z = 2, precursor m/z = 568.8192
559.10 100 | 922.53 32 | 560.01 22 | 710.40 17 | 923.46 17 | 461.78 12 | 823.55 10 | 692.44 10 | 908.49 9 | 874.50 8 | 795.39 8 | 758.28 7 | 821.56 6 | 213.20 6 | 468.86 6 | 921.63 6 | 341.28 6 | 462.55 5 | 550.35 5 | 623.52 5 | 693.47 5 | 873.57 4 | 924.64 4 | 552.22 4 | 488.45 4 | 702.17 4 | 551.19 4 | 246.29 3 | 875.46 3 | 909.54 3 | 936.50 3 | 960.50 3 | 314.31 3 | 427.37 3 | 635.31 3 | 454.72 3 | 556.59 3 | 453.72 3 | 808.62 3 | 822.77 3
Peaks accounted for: 623.52 y5 | 710.40 y6 | 823.55 y7 | 936.50 y8 | 468.86 y8++ | 314.31 b3 | 427.37 b4 | 692.44 y6-H2O
Sequence: LSILSNQFSK (confidence 90%)
Modified residues: none
Molecular formula: C51H85N13O16
Calculated monoisotopic mass: 1135.6237 Da
Bonds covered: 4 of 9
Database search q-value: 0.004
Neutral mass: 1135.624 Da
Residues the ladder does not order: L1-S2, N6-K10

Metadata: Organisms in this study: Bathymodiolus thermophilus and Bathymodiolus azoricus. Sample conditions: material: gill tissue. Protease used: trypsin. Fragments were measured at unit resolution, so match them within 0.5 m/z.